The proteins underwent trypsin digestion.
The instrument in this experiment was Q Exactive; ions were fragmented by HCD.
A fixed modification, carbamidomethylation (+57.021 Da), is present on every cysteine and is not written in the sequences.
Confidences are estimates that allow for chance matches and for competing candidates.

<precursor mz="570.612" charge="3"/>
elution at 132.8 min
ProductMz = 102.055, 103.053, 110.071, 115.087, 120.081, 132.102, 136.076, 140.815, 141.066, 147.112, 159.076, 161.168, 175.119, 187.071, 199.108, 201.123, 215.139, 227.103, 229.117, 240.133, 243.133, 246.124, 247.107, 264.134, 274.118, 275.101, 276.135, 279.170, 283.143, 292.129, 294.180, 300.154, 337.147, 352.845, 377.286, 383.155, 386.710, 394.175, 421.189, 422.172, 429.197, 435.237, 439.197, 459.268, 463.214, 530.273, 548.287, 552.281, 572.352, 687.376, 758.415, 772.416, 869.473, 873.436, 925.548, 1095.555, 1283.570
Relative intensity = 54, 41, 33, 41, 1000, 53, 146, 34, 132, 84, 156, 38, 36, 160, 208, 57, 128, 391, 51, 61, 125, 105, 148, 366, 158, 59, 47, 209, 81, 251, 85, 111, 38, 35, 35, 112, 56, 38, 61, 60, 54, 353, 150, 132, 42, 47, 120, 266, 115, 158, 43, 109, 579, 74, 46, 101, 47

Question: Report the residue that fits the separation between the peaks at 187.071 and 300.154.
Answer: It works out to 113.083, which fits leucine or isoleucine (L/I) (residue mass 113.084).

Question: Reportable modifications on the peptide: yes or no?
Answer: No.

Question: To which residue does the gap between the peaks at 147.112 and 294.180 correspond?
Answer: Taking the difference yields 147.068, in agreement with phenylalanine (F), residue mass 147.068.

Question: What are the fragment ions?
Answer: 147.112 -> y1 +K; 294.180 -> y2 +F; 772.416 -> y6; 386.710 -> y6 2+; 869.473 -> y7 +P; 435.237 -> y7 2+; 1095.555 -> y9 +PE; 548.287 -> y9 2+; 187.071 -> b2 +AD; 300.154 -> b3 +L; 429.197 -> b4 +E; 159.076 -> a2; 463.214 -> internal PPMH; 102.055 -> immonium E; 110.071 -> immonium H; 120.081 -> immonium F

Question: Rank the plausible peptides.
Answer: ADLEGEPEPPMHLFK, firm, 99%

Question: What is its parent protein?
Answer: Ferredoxin--NADP reductase, chloroplastic (LOC112286667, A9SX66), residues 77 to 91.

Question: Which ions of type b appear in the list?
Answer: b2, b3 and b4.

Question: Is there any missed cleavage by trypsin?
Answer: None present.

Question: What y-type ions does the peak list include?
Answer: y1, y2, y6, y7 and y9.